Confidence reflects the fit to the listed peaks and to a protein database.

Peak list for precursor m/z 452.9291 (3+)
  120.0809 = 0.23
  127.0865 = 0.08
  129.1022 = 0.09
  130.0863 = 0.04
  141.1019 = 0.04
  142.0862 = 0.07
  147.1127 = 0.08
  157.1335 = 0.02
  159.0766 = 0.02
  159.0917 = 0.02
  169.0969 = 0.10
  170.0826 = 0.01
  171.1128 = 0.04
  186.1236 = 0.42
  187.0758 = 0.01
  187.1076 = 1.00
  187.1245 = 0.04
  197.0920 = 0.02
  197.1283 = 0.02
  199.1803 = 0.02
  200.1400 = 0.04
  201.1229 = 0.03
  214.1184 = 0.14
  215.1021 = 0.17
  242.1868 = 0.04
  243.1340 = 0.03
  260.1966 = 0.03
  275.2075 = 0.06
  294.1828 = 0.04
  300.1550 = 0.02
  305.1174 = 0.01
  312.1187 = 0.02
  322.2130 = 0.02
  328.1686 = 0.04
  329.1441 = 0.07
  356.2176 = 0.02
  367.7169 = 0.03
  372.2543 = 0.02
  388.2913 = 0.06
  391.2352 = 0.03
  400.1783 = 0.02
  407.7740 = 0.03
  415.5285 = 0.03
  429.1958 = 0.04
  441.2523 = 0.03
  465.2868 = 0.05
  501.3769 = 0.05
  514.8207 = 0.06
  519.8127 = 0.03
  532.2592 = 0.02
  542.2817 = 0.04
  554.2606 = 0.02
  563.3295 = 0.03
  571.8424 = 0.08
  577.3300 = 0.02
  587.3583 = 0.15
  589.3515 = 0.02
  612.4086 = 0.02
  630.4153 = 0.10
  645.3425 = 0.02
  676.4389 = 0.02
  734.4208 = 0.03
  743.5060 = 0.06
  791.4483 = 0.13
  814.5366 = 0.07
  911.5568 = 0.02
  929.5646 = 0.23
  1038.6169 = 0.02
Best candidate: DVNVDALEILKK [99%]
Chemical formula: C60H105N15O20
Calculated monoisotopic mass: 1355.7660 Da
Share of listed intensity explained: 67%
Source protein: Trifunctional enzyme subunit alpha, mitochondrial (PSYICH_LOCUS4018, A0A9P0CMP8)
Measured neutral mass: 1355.765 Da
Order not fixed by the main ion series: D1-V2
What each peak is: 187.1076 is a2; 186.1236 is internal VN-28; 929.5646 is y8; 215.1021 is b2; 214.1184 is internal VN; 630.4153 is y5; 129.1022 is y1-18; 147.1127 is y1; 571.8424 is y10^2+; 329.1441 is b3; 814.5366 is y7; 388.2913 is y3; 514.8207 is y9^2+; 275.2075 is y2; 743.5060 is y6; 501.3769 is y4; 465.2868 is y8^2+; 429.1958 is internal DALE; 187.1245 is internal VN-28 isotope; 242.1868 is internal LK; 130.0863 is y1-17; 243.1340 is internal LE; 563.3295 is y10-17^2+; 407.7740 is y7^2+; 312.1187 is b3-17; 197.0920 is b2-18; 372.2543 is y6^2+; 356.2176 is internal LEI; 911.5568 is y8-18; 612.4086 is y5-18; 300.1550 is internal DAL

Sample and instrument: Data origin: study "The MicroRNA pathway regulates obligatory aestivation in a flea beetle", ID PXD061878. Species of origin: Psylliodes chrysocephalus. Digestion: trypsin. Spectra were acquired by HCD fragmentation; the instrument was Q Exactive.